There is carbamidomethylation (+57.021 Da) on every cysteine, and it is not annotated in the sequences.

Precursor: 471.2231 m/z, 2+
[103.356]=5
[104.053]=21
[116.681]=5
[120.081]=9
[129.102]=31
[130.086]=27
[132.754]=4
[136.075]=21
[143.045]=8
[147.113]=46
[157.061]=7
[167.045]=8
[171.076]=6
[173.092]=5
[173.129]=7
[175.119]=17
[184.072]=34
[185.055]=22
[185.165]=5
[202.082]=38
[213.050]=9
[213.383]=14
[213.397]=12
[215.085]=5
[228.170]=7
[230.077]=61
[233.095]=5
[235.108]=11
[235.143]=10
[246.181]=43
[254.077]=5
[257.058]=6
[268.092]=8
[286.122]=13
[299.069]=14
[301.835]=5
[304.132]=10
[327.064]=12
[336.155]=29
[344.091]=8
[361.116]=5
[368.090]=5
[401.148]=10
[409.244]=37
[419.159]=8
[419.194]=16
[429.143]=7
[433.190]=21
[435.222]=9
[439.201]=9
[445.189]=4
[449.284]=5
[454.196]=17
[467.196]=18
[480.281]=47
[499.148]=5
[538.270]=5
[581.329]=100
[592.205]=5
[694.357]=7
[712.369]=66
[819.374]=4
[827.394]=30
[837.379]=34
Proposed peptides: {"NDMTAYVK": "99%"}
PTMs: none; Chemical formula: C40H64N10O14S; Mass error: -0.8 ppm; Intensity explained: 66%; Bonds covered: 7 of 7; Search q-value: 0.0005; Residues whose order the peaks leave open: none
Fragment matches: 147.11 (y1) | 246.18 (y2) | 409.24 (y3) | 480.28 (y4) | 581.33 (y5) | 712.37 (y6) | 827.39 (y7) | 230.08 (b2) | 361.12 (b3) | 129.10 (y1-H2O) | 130.09 (y1-NH3) | 228.17 (y2-H2O) | 694.36 (y6-H2O) | 213.05 (b2-NH3) | 344.09 (b3-NH3) | 202.08 (a2) | 173.09 (internal TA) | 215.09 (internal MT-H2O) | 233.10 (internal MT) | 235.11 (internal AY) | 286.12 (internal MTA-H2O) | 304.13 (internal MTA) | 336.16 (internal TAY) | 419.16 (internal DMTA) | 435.22 (internal TAYV) | 467.20 (internal MTAY) | 104.05 (immonium M) | 136.08 (immonium Y)

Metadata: For digestion, trypsin was used. Which instrument? Q Exactive HF.